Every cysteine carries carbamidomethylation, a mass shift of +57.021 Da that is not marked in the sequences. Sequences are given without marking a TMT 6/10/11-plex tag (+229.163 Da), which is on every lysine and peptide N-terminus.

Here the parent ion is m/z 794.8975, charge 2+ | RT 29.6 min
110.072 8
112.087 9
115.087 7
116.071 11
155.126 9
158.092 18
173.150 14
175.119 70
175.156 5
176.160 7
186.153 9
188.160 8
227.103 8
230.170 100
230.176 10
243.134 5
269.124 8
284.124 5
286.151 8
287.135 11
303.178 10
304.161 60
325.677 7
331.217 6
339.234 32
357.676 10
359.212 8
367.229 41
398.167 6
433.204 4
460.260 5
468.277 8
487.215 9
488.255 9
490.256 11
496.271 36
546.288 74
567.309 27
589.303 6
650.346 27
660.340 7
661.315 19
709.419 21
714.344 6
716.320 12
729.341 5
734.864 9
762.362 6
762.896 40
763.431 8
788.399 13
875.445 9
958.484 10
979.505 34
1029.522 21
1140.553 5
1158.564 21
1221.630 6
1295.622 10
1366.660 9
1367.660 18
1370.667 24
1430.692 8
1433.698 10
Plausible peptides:
1) HEAM(ox)ITDLEER	99%
Modifications: oxidation on M4 | Calculated mass: 1587.7766 Da | Error: +2.4 ppm | Bond coverage: 10 of 10 | Neutral mass: 1587.780 Da | Order taken from the database: none
Marked peaks: H immonium = 110.07, R-NH3 immonium = 112.09, y1-NH3 = 158.09, y1 = 175.12, intact tag = 230.17, internal LE = 243.13, y2-H2O = 286.15, y2-NH3 = 287.14, y2 = 304.16, a1 = 339.23, b1 = 367.23, y3 = 433.20, a2 = 468.28, b2 = 496.27, y4 = 546.29, b3 = 567.31, b4-CH4SO = 650.35, y5 = 661.32, b4 = 714.34, y6 = 762.36, precursor-CH4SO++ = 762.90, b5-CH4SO = 763.43, y7 = 875.45, y8-CH4SO = 958.48, b7-CH4SO = 979.51, y9-CH4SO = 1029.52, y10-CH4SO = 1158.56, b9-CH4SO = 1221.63
Likely co-fragmented peptide: EETAQLTGPEAGR [z=2] - y3 = 303.18, b2 = 488.26, b3 = 589.30, b4 = 660.34, b5 = 788.40

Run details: In terms of species, the sample is from Homo sapiens. Recorded for this sample: run type: fraction series; material: cells; fraction: 1. The protease used was trypsin. MS instrument: Q Exactive HF | fragmentation: HCD.